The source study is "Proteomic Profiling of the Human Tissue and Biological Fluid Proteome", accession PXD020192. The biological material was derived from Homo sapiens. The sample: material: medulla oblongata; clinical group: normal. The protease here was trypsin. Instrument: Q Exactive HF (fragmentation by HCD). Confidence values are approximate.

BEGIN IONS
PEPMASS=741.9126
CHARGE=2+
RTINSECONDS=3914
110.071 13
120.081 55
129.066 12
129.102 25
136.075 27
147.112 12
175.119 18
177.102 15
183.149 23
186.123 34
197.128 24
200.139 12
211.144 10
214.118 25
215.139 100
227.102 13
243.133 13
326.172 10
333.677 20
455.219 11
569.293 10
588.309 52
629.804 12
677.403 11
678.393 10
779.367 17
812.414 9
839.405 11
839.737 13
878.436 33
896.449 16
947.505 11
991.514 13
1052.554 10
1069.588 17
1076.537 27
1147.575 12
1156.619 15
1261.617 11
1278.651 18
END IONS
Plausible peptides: {"NVLSPLNLEEVQK": 0.90}
Theoretical neutral mass: 1481.8090 Da | Intensity explained: 17% | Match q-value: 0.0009 | Species: Homo sapiens | Precursor neutral mass: 1481.811 Da | Order not fixed by the main ion series: N1-V2, P5-Q12
Peak assignments:
* 186.123 = a2
* 129.102 = y1-H2O
* 214.118 = b2
* 1069.588 = y9
* 1156.619 = y10
* 147.112 = y1
* 1052.554 = y9-NH3